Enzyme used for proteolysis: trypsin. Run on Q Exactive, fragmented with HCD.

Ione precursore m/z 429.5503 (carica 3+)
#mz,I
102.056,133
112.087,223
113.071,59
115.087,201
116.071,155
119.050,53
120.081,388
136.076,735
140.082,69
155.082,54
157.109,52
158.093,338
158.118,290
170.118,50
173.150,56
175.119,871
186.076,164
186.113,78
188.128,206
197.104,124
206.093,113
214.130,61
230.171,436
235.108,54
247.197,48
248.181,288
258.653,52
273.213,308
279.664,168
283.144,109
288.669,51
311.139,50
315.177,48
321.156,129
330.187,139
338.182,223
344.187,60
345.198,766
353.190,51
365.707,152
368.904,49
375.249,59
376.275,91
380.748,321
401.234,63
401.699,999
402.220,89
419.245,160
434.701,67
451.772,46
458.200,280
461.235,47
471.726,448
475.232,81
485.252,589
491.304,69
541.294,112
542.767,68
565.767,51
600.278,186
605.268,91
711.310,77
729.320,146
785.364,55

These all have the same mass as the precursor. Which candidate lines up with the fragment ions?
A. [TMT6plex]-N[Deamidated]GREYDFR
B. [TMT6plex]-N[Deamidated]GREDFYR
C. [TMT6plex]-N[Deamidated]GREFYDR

Best fit: B

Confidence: 99%
Ion assignments: b5²⁺ at 401.699, y1 at 175.119, b1 at 345.198, imm. Y at 136.076, y3 at 485.252, y7²⁺ at 471.726, whole tag at 230.171, imm. F at 120.081, y1-NH3 at 158.093, int. GRED at 458.200, y2 at 338.182, imm. R-NH3 at 112.087, y4 at 600.278, b3²⁺ at 279.664, y5 at 729.320, imm. E at 102.056, y2-NH3 at 321.156, b3-NH3 at 541.294, int. FY-CO at 283.144, b2 at 402.220, b6²⁺ at 475.232, y5-H2O at 711.310, y6-NH3²⁺ at 434.701, int. GR at 214.130, b4²⁺ at 344.187, b5-NH3 at 785.364, y1-H2O at 157.109, int. FY at 311.139